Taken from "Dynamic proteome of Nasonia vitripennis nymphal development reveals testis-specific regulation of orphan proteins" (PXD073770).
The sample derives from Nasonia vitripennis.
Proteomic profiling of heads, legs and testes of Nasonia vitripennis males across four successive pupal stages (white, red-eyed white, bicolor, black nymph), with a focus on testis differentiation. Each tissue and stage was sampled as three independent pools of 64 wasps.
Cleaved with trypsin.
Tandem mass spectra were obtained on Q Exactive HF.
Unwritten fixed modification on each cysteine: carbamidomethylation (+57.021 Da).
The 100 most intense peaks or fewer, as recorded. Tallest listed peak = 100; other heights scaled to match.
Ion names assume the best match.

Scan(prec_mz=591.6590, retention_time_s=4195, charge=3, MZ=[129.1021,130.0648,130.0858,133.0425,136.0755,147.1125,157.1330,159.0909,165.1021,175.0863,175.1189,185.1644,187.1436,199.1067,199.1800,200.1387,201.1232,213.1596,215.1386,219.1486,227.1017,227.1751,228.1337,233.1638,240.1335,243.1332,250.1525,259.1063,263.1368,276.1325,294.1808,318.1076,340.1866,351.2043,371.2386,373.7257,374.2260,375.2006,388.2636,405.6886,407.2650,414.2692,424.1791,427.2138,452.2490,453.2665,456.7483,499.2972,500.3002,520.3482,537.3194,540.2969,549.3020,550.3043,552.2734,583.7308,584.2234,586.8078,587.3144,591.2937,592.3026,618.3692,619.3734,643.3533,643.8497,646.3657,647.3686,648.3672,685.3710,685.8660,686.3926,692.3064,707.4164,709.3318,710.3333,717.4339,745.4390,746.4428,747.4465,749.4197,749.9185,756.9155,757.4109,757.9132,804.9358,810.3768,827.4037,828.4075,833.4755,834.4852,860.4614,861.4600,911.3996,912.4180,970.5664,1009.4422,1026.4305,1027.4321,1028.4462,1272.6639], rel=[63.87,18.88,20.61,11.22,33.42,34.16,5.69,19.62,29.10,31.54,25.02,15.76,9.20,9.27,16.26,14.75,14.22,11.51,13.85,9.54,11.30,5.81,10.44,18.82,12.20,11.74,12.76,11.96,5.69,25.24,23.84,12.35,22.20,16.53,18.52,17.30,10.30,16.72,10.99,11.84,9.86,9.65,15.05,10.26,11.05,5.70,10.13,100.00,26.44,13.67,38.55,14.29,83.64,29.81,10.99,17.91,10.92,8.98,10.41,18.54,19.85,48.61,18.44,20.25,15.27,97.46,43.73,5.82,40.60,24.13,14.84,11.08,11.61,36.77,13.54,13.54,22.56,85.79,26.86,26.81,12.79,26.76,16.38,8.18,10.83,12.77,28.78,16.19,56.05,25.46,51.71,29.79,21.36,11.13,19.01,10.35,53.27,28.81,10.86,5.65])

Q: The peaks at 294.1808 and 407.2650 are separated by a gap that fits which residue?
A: A residue mass of 113.0841, that of leucine or isoleucine (L/I), matches the observed gap of 113.0842.

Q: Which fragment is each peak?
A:
147.1125: y1 +K
294.1808: y2 +F
407.2650: y3 +L
520.3482: y4 +L
746.4428: y6 +PE
373.7257: y6^2+
833.4755: y7 +S
685.3710: y12^2+
749.4197: y13^2+ +K
276.1325: b2 +FQ
827.4037: b7
129.1021: y1-18
130.0858: y1-17
259.1063: b2-17
810.3768: b7-17
405.6886: b7-17^2+
340.1866: internal PEL
424.1791: internal PPDN
453.2665: internal PELL
374.2260: y6^2+ iso1
747.4465: y6 iso1
749.9185: y13^2+ iso1
828.4075: b7 iso1
834.4852: y7 iso1

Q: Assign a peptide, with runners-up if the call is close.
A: FQKPPDNISPELLFK (99%)

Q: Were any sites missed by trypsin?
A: No site was missed.

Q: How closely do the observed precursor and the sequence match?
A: The theoretical m/z is 591.6576, which gives an error of +2.4 ppm.

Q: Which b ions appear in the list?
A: b2 and b7.

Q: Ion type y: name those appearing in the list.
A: y1, y2, y3, y4, y6, y7, y12 and y13.